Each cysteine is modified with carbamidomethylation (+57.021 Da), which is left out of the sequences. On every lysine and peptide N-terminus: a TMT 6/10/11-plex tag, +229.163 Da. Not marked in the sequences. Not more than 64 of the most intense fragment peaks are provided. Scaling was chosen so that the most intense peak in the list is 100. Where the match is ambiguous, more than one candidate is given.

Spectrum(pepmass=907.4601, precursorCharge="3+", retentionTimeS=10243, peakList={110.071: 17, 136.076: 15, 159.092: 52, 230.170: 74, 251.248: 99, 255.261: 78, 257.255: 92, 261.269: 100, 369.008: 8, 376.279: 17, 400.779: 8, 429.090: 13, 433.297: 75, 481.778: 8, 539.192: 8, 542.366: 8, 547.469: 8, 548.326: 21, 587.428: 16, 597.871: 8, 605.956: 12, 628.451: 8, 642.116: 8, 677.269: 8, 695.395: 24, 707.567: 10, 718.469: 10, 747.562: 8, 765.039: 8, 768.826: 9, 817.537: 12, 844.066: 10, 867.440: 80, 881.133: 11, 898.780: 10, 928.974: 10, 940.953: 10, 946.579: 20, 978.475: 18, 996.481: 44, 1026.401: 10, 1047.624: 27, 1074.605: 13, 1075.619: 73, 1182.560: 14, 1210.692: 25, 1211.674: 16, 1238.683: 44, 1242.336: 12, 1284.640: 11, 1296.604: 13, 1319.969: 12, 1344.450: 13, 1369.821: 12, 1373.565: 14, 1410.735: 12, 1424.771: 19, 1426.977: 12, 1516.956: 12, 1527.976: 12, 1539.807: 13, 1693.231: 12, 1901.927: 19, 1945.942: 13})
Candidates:
* KMVEEYWNWEGDFDGK - high
Molecular formula: C117[13C]12H185N24[15N]3O35S | Calculated monoisotopic mass: 2719.3561 Da | Share of listed intensity explained: 46% | Cleavages seen: 14 of 15 | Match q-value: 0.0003 | Source protein: Elongation factor 1-gamma (MGAL_10B038562, A0A8B6FH66) | Protein positions: 398-413 | Species: Mytilus galloprovincialis | Precursor neutral mass: 2719.358 Da | Residues the ladder does not order: G11-D12
Interpreted peaks:
136.076,immonium Y
159.092,immonium W
230.170,cleaved tag
376.279,y1
433.297,y2
548.326,y3
587.428,b1
695.395,y4
718.469,b2
817.537,b3
867.440,y6
946.579,b4
978.475,y7-H2O
996.481,y7
1047.624,a5
1075.619,b5
1182.560,y8
1210.692,a6
1238.683,b6
1296.604,y9
1424.771,b7

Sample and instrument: The biological material was derived from Mytilus galloprovincialis. enzyme=trypsin. Instrument for these spectra: LTQ Orbitrap Elite.